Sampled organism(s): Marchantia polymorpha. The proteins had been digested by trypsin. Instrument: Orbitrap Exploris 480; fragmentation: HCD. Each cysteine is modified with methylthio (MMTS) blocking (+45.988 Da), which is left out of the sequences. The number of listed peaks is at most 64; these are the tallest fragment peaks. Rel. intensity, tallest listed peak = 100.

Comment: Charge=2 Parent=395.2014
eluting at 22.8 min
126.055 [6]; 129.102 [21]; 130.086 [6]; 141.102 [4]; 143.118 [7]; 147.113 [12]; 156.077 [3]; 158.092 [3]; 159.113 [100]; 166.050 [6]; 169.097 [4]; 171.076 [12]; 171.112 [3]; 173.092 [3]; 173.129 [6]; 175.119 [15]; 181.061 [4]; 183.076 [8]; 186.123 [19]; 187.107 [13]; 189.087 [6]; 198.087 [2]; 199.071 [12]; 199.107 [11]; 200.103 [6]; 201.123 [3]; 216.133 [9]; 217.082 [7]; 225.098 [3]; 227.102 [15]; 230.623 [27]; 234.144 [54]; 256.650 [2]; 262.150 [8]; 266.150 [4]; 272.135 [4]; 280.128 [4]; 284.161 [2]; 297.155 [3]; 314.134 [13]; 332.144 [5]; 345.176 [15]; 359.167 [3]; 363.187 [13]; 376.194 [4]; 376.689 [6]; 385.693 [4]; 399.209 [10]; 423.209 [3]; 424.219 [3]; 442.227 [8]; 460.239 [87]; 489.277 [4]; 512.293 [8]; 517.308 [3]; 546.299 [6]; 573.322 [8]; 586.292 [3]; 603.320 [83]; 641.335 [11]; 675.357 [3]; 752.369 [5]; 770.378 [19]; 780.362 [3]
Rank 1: ESLPESK (very high, 99%)
PTMs: none | Monoisotopic mass: 788.3916 Da | Intensity explained: 39% | Backbone bonds with an ion: 5 of 6 | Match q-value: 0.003 | Measured neutral mass: 788.388 Da | Stretches of unproven order: E1-S2
Peak labels:
y1-H2O	129.10
y1-NH3	130.09
y1	147.11
a2	189.09
b2-H2O	199.07
y2-H2O	216.13
b2	217.08
y4++	230.62
y2	234.14
PES internal	314.13
y3-H2O	345.18
y3	363.19
y4-H2O	442.23
y4	460.24
y5	573.32